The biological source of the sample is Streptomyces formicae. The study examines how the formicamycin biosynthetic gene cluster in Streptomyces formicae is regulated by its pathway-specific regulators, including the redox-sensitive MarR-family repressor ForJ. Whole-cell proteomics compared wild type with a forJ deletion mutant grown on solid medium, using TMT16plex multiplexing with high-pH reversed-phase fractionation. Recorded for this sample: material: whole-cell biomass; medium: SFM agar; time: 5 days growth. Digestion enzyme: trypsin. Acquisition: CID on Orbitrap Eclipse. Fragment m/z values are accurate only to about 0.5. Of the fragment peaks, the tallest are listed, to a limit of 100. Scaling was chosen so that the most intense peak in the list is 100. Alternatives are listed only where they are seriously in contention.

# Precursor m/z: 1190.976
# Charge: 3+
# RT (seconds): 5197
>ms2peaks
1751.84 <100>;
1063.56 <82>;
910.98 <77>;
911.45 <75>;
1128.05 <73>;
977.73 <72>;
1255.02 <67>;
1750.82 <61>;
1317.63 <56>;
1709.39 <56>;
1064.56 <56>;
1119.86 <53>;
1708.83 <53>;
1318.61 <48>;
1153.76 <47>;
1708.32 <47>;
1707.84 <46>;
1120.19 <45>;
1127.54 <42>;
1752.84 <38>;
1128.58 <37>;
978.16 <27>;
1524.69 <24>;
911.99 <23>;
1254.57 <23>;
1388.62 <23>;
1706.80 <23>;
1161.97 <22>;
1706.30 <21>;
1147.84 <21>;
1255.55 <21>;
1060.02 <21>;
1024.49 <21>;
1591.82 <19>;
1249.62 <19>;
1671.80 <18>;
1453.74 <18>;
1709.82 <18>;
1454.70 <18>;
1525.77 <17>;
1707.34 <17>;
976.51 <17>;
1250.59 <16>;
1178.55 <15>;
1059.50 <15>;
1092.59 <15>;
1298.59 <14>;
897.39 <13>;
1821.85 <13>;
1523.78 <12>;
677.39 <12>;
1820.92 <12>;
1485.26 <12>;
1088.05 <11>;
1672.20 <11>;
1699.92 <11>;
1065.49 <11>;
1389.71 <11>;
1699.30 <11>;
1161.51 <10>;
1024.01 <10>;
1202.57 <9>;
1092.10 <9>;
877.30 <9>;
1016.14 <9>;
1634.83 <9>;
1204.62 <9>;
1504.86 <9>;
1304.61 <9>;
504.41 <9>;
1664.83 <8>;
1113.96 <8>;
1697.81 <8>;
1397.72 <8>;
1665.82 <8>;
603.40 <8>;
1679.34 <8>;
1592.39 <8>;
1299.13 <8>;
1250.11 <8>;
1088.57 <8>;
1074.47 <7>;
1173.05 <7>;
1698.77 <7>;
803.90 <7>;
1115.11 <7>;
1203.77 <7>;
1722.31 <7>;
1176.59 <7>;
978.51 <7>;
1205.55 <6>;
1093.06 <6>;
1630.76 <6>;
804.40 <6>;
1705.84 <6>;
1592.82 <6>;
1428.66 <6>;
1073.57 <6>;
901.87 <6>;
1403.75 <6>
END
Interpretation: (ac)-ATPTLDK(tmtpro)EDAK(tmtpro)PEAGFADSPYITITLR (0.99)
Monoisotopic mass: 3569.9114 Da
Explained intensity: 46%
Backbone bonds with an ion: 18 of 26
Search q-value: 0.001
Protein match: Fumarate reductase iron-sulfur subunit (KY5_4958c, A0A291QEN2)
Protein's organism: Streptomyces formicae
Neutral mass: 3569.906 Da
Matched peaks: 1063.56 (y9), 910.98 (b11²⁺), 1128.05 (y18²⁺), 977.73 (y21³⁺), 1255.02 (b18²⁺), 1750.82 (y16), 1317.63 (b9), 1064.56 (y9+i), 1119.86 (y25³⁺), 1318.61 (b9+i), 1524.69 (y14), 1388.62 (b10), 1161.97 (b16²⁺), 1060.02 (b14²⁺), 1591.82 (b24²⁺), 1453.74 (y13), 1454.70 (y13+i), 1525.77 (y14+i), 976.51 (y8), 1178.55 (y10), 1092.59 (y17²⁺), 1298.59 (b19²⁺), 1821.85 (b11+i), 1523.78 (y22²⁺), 1820.92 (b11), 1485.26 (b22²⁺), 1088.05 (b15²⁺), 1389.71 (b10+i), 1699.30 (b26²⁺), 1024.01 (b13²⁺ or b23³⁺), 1202.57 (b8), 603.40 (y5), 1679.34 (y25²⁺), 1250.11 (y20²⁺), 1203.77 (b8+i), 1073.57 (b7)